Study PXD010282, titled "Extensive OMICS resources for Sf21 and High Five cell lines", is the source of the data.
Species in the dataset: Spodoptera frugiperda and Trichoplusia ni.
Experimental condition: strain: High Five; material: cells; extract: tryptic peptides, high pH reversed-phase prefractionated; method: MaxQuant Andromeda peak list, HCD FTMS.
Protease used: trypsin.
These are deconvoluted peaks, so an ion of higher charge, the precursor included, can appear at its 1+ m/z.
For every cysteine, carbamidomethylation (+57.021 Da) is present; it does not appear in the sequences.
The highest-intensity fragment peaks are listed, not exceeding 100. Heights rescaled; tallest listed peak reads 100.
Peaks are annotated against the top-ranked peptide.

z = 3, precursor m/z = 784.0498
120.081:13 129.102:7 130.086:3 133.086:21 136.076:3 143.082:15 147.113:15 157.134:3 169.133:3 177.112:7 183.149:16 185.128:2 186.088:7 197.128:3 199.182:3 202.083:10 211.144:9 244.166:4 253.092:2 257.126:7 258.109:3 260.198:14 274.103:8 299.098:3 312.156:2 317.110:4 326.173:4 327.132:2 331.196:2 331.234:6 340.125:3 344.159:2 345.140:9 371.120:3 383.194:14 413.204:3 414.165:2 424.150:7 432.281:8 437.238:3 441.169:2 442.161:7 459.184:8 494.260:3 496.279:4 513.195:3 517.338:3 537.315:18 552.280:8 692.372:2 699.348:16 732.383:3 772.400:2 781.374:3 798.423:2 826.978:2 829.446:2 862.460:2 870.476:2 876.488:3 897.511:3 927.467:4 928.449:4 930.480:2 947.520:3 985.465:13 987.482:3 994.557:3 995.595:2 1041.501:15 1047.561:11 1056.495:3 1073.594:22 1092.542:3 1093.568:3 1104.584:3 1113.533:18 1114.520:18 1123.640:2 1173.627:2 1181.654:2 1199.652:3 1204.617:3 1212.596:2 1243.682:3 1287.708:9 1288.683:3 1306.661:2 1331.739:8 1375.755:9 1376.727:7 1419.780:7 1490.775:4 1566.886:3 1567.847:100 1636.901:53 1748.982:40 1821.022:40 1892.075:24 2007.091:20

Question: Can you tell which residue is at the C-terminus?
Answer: Residue: lysine (K).

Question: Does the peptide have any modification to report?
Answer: No modifications to list.

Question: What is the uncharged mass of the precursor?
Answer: The neutral mass is 2349.128 Da, from (m/z − 1.00728) × 3.

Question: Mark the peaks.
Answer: [(1113.533, "y11"), (699.348, "b6"), (1041.501, "b9"), (147.113, "y1"), (120.081, "imm(F)"), (985.465, "y9"), (552.280, "b5"), (129.102, "y1-H2O"), (928.449, "y8"), (244.166, "y2"), (927.467, "b8"), (130.086, "y1-NH3"), (1056.495, "y10"), (781.374, "y7"), (340.125, "b3"), (331.196, "y3"), (1212.596, "y12"), (253.092, "b2")]

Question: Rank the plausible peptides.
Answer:
1) DHSVLFIDNPVGAGFSFTDSPK (confidence 99%)

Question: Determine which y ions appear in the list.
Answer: y1, y2, y3, y7, y8, y9, y10, y11 and y12.

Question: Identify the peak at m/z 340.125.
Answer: The signal at m/z 340.125 corresponds to b3, namely the first 3 residues (DHS), charge 1+.